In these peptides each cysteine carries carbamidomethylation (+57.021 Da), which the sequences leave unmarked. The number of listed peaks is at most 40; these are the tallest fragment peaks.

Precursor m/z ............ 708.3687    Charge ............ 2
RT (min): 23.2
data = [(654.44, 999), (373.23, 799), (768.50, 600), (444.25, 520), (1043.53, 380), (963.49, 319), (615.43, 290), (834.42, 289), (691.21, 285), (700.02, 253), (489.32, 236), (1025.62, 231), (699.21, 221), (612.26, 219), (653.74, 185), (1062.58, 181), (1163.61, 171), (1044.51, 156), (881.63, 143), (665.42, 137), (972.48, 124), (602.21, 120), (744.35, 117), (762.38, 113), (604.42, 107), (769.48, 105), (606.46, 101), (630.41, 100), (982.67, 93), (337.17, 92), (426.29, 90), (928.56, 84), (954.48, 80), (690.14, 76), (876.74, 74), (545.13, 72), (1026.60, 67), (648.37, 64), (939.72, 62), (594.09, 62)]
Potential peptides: {"SVSCTINPIAPTR": "99%"}
Modified residues: only the fixed ones
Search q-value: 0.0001
Source protein: Uncharacterized protein (Tb11.02.3670, Q385I0)
Protein positions: 95-107
Residues the ladder does not order: S1-V2, S3-C4, P8-I9, P11-R13
Annotation:
m/z 654.44: y6
m/z 373.23: y3
m/z 768.50: y7
m/z 444.25: y4
m/z 1043.53: b10
m/z 615.43: y11(2+)
m/z 1025.62: b10-H2O
m/z 699.21: precursor-H2O(2+)
m/z 1044.51: b10 iso1
m/z 881.63: y8
m/z 972.48: b9
m/z 744.35: b7-H2O
m/z 762.38: b7
m/z 769.48: y7 iso1
m/z 606.46: y11-H2O(2+)
m/z 982.67: y9
m/z 426.29: y4-H2O
m/z 954.48: b9-H2O
m/z 648.37: b6

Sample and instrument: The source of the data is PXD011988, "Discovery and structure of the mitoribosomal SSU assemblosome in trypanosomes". Sample source (organism): Trypanosoma brucei brucei TREU927. Recorded for this sample: strain: TREU927; material: affinity-purified mitoribosomal small subunit assembly intermediate. Digestion protease: trypsin. Instrument | LTQ Orbitrap Elite. Fragment tolerance: 0.5 m/z.